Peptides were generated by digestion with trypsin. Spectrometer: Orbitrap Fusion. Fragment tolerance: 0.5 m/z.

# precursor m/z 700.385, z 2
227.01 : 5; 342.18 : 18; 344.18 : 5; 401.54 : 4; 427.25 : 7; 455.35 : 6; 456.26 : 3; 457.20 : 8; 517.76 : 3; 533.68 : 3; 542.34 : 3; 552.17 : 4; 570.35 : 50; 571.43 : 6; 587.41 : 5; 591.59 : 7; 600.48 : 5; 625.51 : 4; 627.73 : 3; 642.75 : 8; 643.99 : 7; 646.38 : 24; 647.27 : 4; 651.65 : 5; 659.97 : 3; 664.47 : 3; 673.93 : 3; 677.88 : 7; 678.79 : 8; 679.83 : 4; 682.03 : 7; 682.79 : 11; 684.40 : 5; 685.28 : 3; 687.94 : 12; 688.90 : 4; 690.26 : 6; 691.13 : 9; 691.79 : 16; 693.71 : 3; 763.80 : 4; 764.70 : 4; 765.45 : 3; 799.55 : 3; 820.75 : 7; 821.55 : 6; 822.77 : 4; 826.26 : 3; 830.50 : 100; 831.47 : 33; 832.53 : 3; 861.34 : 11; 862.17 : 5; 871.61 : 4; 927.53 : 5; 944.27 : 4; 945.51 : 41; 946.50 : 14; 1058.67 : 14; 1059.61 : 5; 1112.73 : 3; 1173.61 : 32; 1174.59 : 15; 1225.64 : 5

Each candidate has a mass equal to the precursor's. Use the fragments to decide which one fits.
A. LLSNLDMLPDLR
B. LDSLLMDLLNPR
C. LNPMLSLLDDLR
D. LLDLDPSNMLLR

The answer is D. Matched b and y ions per candidate: 6 for A, 3 for B, 7 for C and 14 for D.

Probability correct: 0.99
Labelled peaks: 646.38 (y5), 830.50 (y7), 945.51 (y8), 1058.67 (y9), 1173.61 (y10), 587.41 (y10++), 342.18 (b3), 455.35 (b4), 570.35 (b5), 1112.73 (b10), 1225.64 (b11), 927.53 (y8-H2O), 427.25 (a4), 542.34 (a5), 691.13 (prec-H2O++), 571.43 (b5 isotope), 647.27 (y5 isotope), 831.47 (y7 isotope), 946.50 (y8 isotope), 1059.61 (y9 isotope), 1174.59 (y10 isotope)